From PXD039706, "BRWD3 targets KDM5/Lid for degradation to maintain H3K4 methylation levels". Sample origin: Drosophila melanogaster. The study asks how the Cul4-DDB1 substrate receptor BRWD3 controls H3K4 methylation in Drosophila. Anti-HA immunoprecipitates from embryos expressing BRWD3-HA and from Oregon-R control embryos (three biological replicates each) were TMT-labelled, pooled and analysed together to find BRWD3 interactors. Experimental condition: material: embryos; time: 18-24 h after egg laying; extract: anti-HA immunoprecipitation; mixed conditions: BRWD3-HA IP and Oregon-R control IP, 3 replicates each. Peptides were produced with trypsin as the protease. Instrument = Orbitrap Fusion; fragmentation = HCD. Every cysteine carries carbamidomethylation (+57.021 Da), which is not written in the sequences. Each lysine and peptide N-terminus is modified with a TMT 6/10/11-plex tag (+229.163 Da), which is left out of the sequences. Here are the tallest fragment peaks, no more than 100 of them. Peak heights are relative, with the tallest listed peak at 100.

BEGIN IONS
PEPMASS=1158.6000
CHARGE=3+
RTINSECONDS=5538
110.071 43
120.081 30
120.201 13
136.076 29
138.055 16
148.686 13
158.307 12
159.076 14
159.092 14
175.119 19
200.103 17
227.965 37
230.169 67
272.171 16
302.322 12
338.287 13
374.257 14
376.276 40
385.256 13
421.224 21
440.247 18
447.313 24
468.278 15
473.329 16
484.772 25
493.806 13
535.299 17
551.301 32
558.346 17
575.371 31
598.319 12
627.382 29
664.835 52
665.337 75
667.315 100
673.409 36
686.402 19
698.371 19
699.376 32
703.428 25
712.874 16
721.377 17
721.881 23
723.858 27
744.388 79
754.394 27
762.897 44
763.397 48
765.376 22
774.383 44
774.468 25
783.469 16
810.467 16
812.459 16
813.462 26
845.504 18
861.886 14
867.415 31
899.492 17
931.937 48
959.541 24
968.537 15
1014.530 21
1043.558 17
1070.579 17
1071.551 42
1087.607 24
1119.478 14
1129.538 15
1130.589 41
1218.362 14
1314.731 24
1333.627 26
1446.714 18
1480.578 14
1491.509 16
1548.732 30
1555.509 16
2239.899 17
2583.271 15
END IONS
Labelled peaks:
  376.28 y1
  447.31 y2
  575.37 y3
  703.43 y4
  774.47 y5
  845.50 y6
  959.54 y7
  1087.61 y8
  1314.73 y10
  468.28 b2
  744.39 b4
  421.22 b5++
  1333.63 b9
  667.32 b9++
  1446.71 b10
  723.86 b10++
  774.38 b11++
  867.42 b13++
  931.94 b14++
  558.35 y3-NH3
  686.40 y4-NH3
  1070.58 y8-NH3
  765.38 b11-H2O++
  159.08 TG internal
  200.10 AQ internal
  110.07 imm H
  120.08 imm F
  136.08 imm Y
  230.17 tag ion
Rank 1: THFEPYVDDLTGEEILAQVQNAAQQAK
Estimated confidence: confident, 99%
Molecular formula: C148[13C]8H243N37[15N]2O50
Cleavages seen: 17 of 26
Taxon: Drosophila melanogaster
Observed mass: 3472.778 Da
Stretches of unproven order: T1-H2, F3-E4, Y6-D9, G12-E13, I15-A17, Q18-V19